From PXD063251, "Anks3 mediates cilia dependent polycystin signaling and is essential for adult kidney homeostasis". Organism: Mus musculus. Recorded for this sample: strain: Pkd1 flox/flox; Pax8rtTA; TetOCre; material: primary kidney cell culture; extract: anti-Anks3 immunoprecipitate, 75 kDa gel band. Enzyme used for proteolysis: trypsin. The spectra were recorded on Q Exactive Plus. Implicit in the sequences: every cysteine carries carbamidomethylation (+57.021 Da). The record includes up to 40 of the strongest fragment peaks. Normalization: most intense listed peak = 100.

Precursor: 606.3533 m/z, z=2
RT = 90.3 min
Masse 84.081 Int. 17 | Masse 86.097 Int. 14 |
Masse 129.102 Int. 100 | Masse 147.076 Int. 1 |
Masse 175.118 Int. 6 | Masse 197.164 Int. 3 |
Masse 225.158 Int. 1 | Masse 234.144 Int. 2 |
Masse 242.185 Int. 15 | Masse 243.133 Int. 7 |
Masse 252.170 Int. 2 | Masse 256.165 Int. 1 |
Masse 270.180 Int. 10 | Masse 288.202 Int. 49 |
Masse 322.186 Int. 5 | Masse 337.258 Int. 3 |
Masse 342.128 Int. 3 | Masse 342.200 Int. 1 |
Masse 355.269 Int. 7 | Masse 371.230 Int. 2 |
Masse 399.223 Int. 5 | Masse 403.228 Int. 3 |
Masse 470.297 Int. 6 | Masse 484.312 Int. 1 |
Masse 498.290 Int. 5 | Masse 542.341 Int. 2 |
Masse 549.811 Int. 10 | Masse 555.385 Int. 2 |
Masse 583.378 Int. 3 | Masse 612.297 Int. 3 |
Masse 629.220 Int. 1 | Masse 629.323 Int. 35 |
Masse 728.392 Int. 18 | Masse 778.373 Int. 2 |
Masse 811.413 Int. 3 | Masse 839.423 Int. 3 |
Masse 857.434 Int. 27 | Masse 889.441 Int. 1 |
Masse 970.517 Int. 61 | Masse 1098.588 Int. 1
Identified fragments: 175.12 (y1 +R), 288.20 (y2 +L), 403.23 (y3 +D), 629.32 (y5 +PE), 728.39 (y6 +V), 857.43 (y7 +E), 970.52 (y8 +L), 549.81 (y9++ +K), 242.19 (b2 +IK), 355.27 (b3 +L), 484.31 (b4 +E), 583.38 (b5 +V), 612.30 (y5-NH3), 839.42 (y7-H2O), 225.16 (b2-NH3), 337.26 (b3-H2O), 555.39 (a5), 243.13 (internal LE), 342.13 (internal PED), 342.20 (internal LEV), 371.23 (internal KLE), 470.30 (internal KLEV), 84.08 (imm. K-NH3), 86.10 (imm. L/I)
Putative peptide: IKLEVPEDLR
Chance of being right: 99%
Modifications: none; Molecular formula: C54H94N14O17; Calculated monoisotopic mass: 1210.6921 Da; Mass error: -0.1 ppm; Bond coverage: 8 of 9; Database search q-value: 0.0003; From protein: Fragile X messenger ribonucleoprotein 1 (Fmr1, P35922); Position in protein: 129-138; Taxon: Mus musculus